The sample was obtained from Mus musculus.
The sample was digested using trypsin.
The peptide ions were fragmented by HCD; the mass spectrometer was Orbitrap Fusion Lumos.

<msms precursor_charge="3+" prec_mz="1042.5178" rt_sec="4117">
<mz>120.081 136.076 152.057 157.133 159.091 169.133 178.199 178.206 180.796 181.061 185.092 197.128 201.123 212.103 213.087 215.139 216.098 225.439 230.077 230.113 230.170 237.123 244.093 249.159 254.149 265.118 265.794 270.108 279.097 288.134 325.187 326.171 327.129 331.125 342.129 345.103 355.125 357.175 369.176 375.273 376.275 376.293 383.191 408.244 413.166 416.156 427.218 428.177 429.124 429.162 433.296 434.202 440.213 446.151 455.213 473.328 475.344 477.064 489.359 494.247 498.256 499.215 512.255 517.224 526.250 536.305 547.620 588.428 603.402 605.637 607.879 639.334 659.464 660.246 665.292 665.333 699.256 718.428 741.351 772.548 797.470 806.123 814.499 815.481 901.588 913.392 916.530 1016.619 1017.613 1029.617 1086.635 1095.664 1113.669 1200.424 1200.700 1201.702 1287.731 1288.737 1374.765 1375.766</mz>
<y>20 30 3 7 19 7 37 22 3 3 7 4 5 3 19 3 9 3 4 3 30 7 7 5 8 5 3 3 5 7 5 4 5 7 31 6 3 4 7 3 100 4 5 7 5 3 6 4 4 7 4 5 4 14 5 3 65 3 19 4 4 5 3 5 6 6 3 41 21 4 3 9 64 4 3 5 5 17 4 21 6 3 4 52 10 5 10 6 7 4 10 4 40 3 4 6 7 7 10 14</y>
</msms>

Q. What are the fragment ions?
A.
* 120.081 = immonium F
* 136.076 = immonium Y
* 169.133 = int(PV-CO)
* 185.092 = int(SP)
* 197.128 = int(PV)
* 201.123 = int(IS)
* 213.087 = int(PD)
* 216.098 = b2
* 230.077 = int(ND)
* 230.170 = tag ion
* 237.123 = int(TY-CO)
* 254.149 = int(GPV)
* 265.118 = int(TY)
* 270.108 = int(DGP)
* 326.171 = int(PVE)
* 331.125 = b3
* 342.129 = int(PDE)
* 345.103 = int(NDD)
* 357.175 = int(VEGA)
* 369.176 = int(VDGP)
* 376.275 = y1
* 383.191 = int(GPVE)
* 429.124 = b4-NH3
* 429.162 = int(SPDE)
* 446.151 = b4
* 455.213 = int(PDEI)
* 475.344 = y2
* 526.250 = int(PDEIA)
* 588.428 = y3
* 639.334 = int(PDEIAL)
* 659.464 = y4
* 660.246 = b6
* 699.256 = b7-H2O
* 772.548 = y5
* 901.588 = y6
* 913.392 = b9
* 1016.619 = y7
* 1095.664 = y8-H2O
* 1113.669 = y8
* 1200.700 = y9
* 1201.702 = y9 M+1
* 1287.731 = y10
* 1288.737 = y10 M+1
* 1374.765 = y11
* 1375.766 = y11 M+1

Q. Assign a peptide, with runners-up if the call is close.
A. TNDDVDGPVEGAGFTYISSSPDEIALVK[TMT6plex]
Confidence: 0.99
Other candidates: none found

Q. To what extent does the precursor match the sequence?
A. Theoretical m/z 1042.5170; mass error +0.8 ppm.

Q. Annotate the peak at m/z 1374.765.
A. The ion y11 gives the peak at m/z 1374.765; it corresponds to the last 11 residues (SSSPDEIALVK), charge 1+.